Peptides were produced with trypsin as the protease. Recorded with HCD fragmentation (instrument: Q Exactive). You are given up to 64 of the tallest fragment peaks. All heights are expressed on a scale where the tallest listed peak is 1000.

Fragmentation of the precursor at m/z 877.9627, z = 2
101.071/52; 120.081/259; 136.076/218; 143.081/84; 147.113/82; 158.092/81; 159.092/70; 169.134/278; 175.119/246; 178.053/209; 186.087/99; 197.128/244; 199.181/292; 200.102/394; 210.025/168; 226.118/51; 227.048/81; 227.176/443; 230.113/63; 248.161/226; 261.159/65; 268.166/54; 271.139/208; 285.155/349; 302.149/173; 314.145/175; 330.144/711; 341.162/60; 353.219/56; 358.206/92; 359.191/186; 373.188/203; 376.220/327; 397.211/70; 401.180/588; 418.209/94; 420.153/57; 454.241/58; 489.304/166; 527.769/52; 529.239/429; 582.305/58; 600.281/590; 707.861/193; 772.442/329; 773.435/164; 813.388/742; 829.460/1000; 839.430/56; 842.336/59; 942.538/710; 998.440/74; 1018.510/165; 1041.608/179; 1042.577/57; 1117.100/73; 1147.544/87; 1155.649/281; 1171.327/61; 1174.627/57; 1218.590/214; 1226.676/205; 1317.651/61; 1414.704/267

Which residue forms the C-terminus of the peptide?
The residue is lysine (K).

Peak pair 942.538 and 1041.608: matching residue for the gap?
The difference is 99.070, which corresponds to valine (V), residue mass 99.068.

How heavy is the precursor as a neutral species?
1753.911 Da. Working: subtract the proton mass 1.00728 from the m/z, then multiply by 2.

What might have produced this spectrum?
[-17.0265]-QFAAQANVIGPWIQTK
Match confidence: 99%
Lower-ranked matches: none found

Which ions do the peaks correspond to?
101.07 (imm Q) | 120.08 (imm F) | 143.08 (internal-AA) | 147.11 (y1) | 158.09 (internal-AN-CO) | 159.09 (imm W) | 186.09 (internal-AN) | 200.10 (internal-AQ) | 230.11 (internal-QT) | 248.16 (y2) | 268.17 (internal-IGP) | 271.14 (internal-AAQ) | 285.16 (internal-ANV) | 302.15 (a3) | 314.15 (internal-QAN) | 330.14 (b3) | 341.16 (internal-GPW) | 358.21 (y3-H2O) | 359.19 (y3-NH3) | 373.19 (a4) | 376.22 (y3) | 401.18 (b4) | 418.21 (internal-FAAQ) | 454.24 (internal-IGPW) | 489.30 (y4) | 529.24 (b5) | 600.28 (b6) | 772.44 (y6) | 813.39 (b8) | 829.46 (y7) | 942.54 (y8) | 1041.61 (y9) | 1155.65 (y10) | 1226.68 (y11)

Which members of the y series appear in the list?
y1, y2, y3, y4, y6, y7, y8, y9, y10 and y11.

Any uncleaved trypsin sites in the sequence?
Missed sites: 0.

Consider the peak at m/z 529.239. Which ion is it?
For m/z 529.239, the assignment is b5: the first 5 residues (QFAAQ), charge 1+.